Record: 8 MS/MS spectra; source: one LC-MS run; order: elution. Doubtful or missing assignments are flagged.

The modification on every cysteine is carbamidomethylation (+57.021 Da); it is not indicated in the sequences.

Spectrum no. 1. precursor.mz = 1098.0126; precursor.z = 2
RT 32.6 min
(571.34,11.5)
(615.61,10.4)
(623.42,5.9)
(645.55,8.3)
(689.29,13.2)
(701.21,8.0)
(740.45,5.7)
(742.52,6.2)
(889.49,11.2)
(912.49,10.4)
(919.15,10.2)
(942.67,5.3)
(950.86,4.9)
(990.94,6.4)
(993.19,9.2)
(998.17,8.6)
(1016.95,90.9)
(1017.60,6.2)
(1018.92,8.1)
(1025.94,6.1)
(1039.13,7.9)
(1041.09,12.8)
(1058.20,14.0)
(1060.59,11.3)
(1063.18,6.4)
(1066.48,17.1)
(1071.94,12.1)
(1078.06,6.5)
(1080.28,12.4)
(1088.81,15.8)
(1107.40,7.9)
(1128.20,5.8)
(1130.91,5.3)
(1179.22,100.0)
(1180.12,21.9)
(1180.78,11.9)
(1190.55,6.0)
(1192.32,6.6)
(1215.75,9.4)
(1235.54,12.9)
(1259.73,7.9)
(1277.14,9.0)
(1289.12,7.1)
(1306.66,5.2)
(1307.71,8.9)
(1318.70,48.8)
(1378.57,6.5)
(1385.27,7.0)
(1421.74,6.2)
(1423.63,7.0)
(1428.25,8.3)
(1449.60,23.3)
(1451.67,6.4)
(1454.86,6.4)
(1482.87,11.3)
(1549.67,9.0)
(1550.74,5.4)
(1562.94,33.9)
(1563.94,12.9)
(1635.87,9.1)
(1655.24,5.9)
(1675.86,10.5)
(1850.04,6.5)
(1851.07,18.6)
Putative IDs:
1. ENEFILMN[+0.9840]DAGASIEVNEAK - 0.95
Elemental formula: C93H147N23O36S
Fragment annotation: 1318.70 is y13 | 1562.94 is y15 | 1449.60 is y14 | 689.29 is y6 | 1235.54 is b11 | 1563.94 is y15 isotope | 889.49 is y8 | 1675.86 is y16 | 1635.87 is b15 | 1107.40 is b9 | 1017.60 is y10 | 942.67 is y9-H2O | 1306.66 is b12

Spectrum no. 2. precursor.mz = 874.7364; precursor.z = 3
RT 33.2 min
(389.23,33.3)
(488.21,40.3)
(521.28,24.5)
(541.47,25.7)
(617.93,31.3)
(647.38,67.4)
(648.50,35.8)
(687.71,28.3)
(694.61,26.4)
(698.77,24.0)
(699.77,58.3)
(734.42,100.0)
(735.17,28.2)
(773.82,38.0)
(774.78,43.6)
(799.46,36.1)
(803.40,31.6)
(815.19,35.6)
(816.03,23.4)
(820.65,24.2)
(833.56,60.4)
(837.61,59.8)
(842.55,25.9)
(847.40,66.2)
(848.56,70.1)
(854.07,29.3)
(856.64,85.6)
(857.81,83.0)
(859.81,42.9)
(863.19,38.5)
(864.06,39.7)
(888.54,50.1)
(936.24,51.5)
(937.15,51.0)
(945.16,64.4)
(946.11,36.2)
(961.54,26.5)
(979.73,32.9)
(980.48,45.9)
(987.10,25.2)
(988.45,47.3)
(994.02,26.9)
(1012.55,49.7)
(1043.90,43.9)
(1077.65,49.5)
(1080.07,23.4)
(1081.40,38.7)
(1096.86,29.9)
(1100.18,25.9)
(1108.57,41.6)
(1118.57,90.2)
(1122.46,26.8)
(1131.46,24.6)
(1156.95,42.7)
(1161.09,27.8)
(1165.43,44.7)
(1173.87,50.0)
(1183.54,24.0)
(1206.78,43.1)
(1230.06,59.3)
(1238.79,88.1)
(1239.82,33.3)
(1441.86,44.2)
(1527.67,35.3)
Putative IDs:
1. ELEEVTHN[+0.9840]QTSFETELSEELEK - 0.60
2. ELEEVTHNQ[+0.9840]TSFETELSEELEK - 0.25
These differ only in where the modification sits.
Fragment annotation (best match): 734.42 is y6 | 1238.79 is b21++ | 647.38 is y5 | 847.40 is y7 | 945.16 is b16++ | 888.54 is b15++ | 1077.65 is y9 | 988.45 is b17++ | 1206.78 is y10 | 1081.40 is b9 | 773.82 is b13++ | 648.50 is y5 isotope | 389.23 is y3 | 961.54 is y16++ | 541.47 is b9++

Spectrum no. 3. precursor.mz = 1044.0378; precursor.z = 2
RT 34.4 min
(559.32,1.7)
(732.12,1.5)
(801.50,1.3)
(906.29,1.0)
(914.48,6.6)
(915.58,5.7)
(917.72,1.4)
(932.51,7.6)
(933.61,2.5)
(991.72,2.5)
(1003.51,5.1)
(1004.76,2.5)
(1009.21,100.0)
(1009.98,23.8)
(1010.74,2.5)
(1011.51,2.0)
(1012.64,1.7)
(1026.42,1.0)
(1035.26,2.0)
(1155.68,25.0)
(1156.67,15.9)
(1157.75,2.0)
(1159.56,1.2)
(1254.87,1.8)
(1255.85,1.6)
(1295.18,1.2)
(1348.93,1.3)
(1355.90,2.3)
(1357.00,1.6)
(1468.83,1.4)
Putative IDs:
1. IN[+0.9840]NM[+15.9949]EITVPEGITVLEAAR - 0.45
2. INN[+0.9840]M[+15.9949]EITVPEGITVLEAAR - 0.40
These differ only in where the modification sits.
Fragment annotation (best match): 1155.68 is y11 | 1156.67 is y11 isotope | 932.51 is b8 | 914.48 is b8-H2O | 933.61 is b8 isotope | 1355.90 is y13 | 1035.26 is prec-H2O++ | 559.32 is y5 | 1357.00 is y13 isotope

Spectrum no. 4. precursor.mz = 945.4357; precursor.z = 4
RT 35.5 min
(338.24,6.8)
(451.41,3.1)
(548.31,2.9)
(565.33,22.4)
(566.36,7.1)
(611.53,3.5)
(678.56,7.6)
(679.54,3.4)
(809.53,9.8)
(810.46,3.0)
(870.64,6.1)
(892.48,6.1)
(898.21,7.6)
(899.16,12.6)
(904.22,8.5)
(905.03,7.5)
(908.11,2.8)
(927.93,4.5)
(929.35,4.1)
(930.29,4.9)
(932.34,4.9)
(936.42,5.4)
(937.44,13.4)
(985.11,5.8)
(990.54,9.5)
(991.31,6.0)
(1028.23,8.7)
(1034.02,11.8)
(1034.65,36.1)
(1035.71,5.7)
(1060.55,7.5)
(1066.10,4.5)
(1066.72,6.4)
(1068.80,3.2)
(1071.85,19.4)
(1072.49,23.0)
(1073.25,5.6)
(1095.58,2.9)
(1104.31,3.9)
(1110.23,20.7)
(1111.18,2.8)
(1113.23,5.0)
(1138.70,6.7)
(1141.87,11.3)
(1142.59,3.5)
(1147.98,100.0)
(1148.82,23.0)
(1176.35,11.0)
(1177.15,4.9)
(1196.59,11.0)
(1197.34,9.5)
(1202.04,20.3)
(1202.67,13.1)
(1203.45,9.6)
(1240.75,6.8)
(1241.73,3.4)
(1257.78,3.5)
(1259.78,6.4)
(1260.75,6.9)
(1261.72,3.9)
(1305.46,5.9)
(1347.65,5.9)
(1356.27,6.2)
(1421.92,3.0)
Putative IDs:
1. TSEFLWQEGHTLHETPEEAQEETMQMLNIYR isolated at M+1 - 0.98
Elemental formula: C164H245N43O56S2
Fragment annotation: 1147.98 is b29+++ | 565.33 is y4 | 1110.23 is b28+++ | 1202.04 is b30+++ | 1071.85 is b27+++ | 937.44 is y7 | 899.16 is b15++ | 1176.35 is b20++ | 809.53 is y6 | 990.54 is b25+++ | 904.22 is b23+++ | 678.56 is y5 | 1060.55 is b9-H2O | 566.36 is y4 isotope | 338.24 is y2 | 1240.75 is b21++ | 892.48 is b7 | 679.54 is y5 isotope | 451.41 is y3 | 810.46 is y6 isotope | 548.31 is y4-NH3

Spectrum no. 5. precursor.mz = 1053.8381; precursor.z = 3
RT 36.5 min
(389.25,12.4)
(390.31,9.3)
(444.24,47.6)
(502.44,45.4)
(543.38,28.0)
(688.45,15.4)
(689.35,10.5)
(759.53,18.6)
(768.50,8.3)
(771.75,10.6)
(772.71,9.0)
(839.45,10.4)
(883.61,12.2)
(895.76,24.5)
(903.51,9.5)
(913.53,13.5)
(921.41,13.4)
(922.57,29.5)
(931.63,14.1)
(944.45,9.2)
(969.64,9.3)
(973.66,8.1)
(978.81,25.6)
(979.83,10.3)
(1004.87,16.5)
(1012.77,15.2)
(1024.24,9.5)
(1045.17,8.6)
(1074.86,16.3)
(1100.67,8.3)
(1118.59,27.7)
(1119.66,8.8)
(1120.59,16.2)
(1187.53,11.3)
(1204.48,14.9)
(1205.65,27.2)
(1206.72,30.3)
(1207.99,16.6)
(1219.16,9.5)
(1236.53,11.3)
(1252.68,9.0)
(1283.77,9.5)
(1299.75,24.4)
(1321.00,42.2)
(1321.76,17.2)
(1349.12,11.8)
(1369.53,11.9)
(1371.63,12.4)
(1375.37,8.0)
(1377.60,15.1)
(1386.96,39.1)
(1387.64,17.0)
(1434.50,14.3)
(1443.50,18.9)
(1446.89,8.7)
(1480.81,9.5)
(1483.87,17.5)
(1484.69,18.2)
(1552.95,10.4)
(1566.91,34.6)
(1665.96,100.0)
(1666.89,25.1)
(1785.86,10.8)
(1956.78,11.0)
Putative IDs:
1. TVDPNNLEETDAALDWGLSN[+0.9840]DEASVIITR - 0.80
Fragment annotation: 502.44 is y4 | 1321.00 is b25-H2O++ | 1118.59 is y10 | 1205.65 is y11 | 895.76 is y16++ | 1299.75 is b12 | 759.53 is y7 | 1483.87 is b14 | 1074.86 is y20++ | 688.45 is y6 or y13++ | 1012.77 is b19-H2O++ | 921.41 is b17++ | 389.25 is y3 | 883.61 is b8 | 1236.53 is b23++ | 1024.24 is y19++ | 1119.66 is y10 isotope | 1100.67 is y10-H2O

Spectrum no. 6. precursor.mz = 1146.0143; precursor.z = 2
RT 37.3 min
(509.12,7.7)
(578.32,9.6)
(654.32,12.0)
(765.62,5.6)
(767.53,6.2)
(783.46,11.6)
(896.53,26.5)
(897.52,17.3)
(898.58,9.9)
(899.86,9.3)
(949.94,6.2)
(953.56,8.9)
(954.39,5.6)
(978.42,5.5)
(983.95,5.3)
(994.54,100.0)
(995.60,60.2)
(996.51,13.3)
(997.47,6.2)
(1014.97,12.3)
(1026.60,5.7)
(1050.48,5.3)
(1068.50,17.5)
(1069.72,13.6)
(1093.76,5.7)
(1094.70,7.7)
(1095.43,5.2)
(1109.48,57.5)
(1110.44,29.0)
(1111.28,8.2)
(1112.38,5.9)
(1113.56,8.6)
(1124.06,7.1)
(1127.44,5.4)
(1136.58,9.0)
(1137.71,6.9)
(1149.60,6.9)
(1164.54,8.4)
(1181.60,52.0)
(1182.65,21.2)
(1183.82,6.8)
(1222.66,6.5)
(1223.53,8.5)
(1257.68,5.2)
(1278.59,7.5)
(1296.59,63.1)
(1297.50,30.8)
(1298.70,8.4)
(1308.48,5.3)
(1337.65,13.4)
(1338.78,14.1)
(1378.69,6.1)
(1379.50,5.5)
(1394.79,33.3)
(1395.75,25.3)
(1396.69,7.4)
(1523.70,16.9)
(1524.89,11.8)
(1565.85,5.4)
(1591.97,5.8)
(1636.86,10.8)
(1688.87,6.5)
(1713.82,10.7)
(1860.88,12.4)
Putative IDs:
1. DFYVELEGDLDPDGFM[+15.9949]GLNK isolated at M+1 - 0.98
Elemental formula: C102H148N22O36S
Fragment annotation: 994.54 is y9 | 1296.59 is b11 | 995.60 is y9 isotope | 1109.48 is y10 | 1181.60 is b10 | 1394.79 is y13 | 1297.50 is b11 isotope | 1110.44 is y10 isotope | 896.53 is b7 | 1395.75 is y13 isotope | 1182.65 is b10 isotope | 1068.50 is b9 | 1523.70 is y14 | 1338.78 is y12 isotope | 1337.65 is y12 | 654.32 is b5 | 1524.89 is y14 isotope | 1636.86 is y15 | 578.32 is y5 | 1136.58 is prec-H2O++ | 953.56 is b8 | 1278.59 is b11-H2O | 1222.66 is y11 | 767.53 is b6 | 954.39 is b8 isotope | 1565.85 is b14 | 1050.48 is b9-H2O

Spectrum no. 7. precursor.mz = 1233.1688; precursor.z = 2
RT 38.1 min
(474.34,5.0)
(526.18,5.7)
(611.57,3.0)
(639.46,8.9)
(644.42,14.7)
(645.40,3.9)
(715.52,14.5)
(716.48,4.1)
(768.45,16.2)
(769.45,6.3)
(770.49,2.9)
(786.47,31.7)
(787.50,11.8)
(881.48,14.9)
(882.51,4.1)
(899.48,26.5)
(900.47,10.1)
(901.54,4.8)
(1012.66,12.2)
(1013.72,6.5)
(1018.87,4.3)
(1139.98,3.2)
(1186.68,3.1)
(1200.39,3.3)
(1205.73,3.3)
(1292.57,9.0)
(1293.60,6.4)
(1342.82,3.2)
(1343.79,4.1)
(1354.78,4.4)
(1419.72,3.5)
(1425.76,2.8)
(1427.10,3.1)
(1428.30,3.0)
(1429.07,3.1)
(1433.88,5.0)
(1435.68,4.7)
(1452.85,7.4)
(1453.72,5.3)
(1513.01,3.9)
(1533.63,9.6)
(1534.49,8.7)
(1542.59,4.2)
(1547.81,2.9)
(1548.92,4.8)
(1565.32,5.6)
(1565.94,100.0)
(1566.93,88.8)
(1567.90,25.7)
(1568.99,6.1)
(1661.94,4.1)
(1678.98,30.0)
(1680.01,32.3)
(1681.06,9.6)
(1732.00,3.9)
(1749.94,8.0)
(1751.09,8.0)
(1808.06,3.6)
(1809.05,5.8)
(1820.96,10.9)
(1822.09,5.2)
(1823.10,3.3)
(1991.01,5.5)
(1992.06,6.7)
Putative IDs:
1. SVLEDLELPNDQVLLAAGIGQ[+0.9840]AAK - 0.65
2. SVLEDLELPNDQVLLAAGIGQAAK isolated at M+1 - 0.25
The extra dalton could be deamidation or an isotope peak.
Fragment annotation (best match): 1565.94 is b14 | 1566.93 is y16 | 1680.01 is y17 | 786.47 is b7 | 1678.98 is b15 | 899.48 is b8 | 1567.90 is y16 isotope | 768.45 is b7-H2O | 881.48 is b8-H2O | 1820.96 is b17 | 1681.06 is y17 isotope | 639.46 is b6-H2O | 1751.09 is b16 isotope | 1749.94 is b16 | 1992.06 is b19 isotope | 1809.05 is y18 | 526.18 is b5-H2O | 1991.01 is b19 | 1822.09 is b17 isotope | 1435.68 is b13-NH3 | 1732.00 is b16-H2O | 1547.81 is b14-H2O

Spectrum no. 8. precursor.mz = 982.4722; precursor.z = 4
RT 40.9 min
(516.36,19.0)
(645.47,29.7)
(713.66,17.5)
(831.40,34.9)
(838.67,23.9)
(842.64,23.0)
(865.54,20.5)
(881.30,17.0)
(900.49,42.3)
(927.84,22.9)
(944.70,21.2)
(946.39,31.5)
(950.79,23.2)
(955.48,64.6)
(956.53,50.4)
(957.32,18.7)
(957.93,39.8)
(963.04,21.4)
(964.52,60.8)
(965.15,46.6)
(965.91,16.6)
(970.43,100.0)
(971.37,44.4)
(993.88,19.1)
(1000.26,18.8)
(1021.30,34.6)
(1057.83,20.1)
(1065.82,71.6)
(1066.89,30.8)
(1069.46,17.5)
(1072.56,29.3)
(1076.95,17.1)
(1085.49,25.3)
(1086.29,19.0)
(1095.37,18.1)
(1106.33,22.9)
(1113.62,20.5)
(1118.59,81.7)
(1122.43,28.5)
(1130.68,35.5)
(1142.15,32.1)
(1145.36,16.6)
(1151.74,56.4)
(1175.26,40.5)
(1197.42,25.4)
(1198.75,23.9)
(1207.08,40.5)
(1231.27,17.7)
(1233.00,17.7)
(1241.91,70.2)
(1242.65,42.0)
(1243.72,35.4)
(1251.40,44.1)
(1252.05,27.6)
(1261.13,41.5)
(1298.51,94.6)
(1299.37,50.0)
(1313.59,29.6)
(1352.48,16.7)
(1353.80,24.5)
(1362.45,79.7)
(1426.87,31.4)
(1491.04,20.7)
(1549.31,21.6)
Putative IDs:
1. IQEIQDEVNQDIEELN[+0.9840]EELEALQKEDGEAVADAAK - 0.40
2. IQEIQDEVNQ[+0.9840]DIEELNEELEALQKEDGEAVADAAK - 0.15
3. IQEIQDEVN[+0.9840]QDIEELNEELEALQKEDGEAVADAAK - 0.15
4. IQEIQDEVNQDIEELNEELEALQKEDGEAVADAAK isolated at M+1 - 0.10
Fragment annotation (best match): 1298.51 is b22++ | 1362.45 is b23++ | 1065.82 is y20++ | 1241.91 is b21++ | 955.48 is b8 | 956.53 is b8 isotope | 1251.40 is y23++ | 831.40 is y9 | 1021.30 is b17++ | 1142.15 is b19++ | 946.39 is y10 | 1426.87 is b24++ | 645.47 is y7 | 1313.59 is y13-H2O | 1122.43 is y21++ | 1197.42 is b10 or b20-H2O++ | 1085.49 is b18++ | 1353.80 is b23-H2O++ | 842.64 is b14++ | 1491.04 is b25++ | 1113.62 is y21-H2O++ | 1069.46 is b9

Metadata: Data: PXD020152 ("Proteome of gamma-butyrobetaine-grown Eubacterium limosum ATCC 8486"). Species sampled: Eubacterium limosum. The sample was digested using trypsin. The measurements were made on Orbitrap Fusion. The fragment scans are low resolution (about ±0.5 m/z).